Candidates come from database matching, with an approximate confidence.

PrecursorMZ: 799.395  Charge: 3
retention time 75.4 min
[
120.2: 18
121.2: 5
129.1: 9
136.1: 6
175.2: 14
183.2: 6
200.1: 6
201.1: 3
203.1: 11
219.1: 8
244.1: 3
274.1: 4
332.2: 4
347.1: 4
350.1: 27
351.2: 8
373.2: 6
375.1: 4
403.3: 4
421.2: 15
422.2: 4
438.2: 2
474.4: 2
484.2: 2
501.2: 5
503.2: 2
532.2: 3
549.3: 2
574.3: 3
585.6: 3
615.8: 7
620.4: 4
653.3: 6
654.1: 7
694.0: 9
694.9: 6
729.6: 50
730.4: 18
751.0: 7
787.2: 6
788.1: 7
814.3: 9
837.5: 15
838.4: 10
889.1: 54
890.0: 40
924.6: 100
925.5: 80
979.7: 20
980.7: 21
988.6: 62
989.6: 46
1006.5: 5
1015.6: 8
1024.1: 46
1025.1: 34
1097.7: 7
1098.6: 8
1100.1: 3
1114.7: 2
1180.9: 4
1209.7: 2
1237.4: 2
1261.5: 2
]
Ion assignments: 175.2 [y1 +R], 274.1 [y2 +V], 373.2 [y3 +V], 814.3 [y8], 615.8 [y11²⁺ +RFI], 694.0 [y13²⁺ +GV], 729.6 [y14²⁺ +A], 787.2 [y15²⁺ +D], 837.5 [y16²⁺ +T], 889.1 [y17²⁺ +C], 924.6 [y18²⁺ +A], 988.6 [y19²⁺ +Q], 1024.1 [y20²⁺ +A], 1097.7 [y21²⁺ +F], 203.1 [b2 +SD], 350.1 [b3 +F], 421.2 [b4 +A], 549.3 [b5 +Q], 620.4 [b6 +A], 484.2 [y4-H2O], 979.7 [y19-H2O²⁺], 332.2 [b3-H2O], 532.2 [b5-NH3], 120.2 [imm F], 351.2 [b3 13C], 422.2 [b4 13C]
Call: SDFAQACTDAGVRFIGPSAEVVR (confidence 0.99)
Modifications: none
Calculated mass: 2395.1590 Da
Intensity explained: 56%
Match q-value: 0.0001
Source protein: Pyruvate carboxylase (pc.L, A0A974D4L2)
Position in protein: 125-147
Order not fixed by the main ion series: S1-D2, G11-V12, R13-I15, G16-E20

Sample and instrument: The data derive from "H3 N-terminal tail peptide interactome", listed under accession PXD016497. Sample organism: Xenopus laevis. The sample: material: egg extract; extract: biotinylated H3.3 N-terminal tail peptide pull-down, streptavidin beads. Proteolysis was carried out with trypsin. The measurements used Orbitrap Fusion as the mass spectrometer and HCD for fragmentation. Fragments were measured at unit resolution, so match them within 0.5 m/z.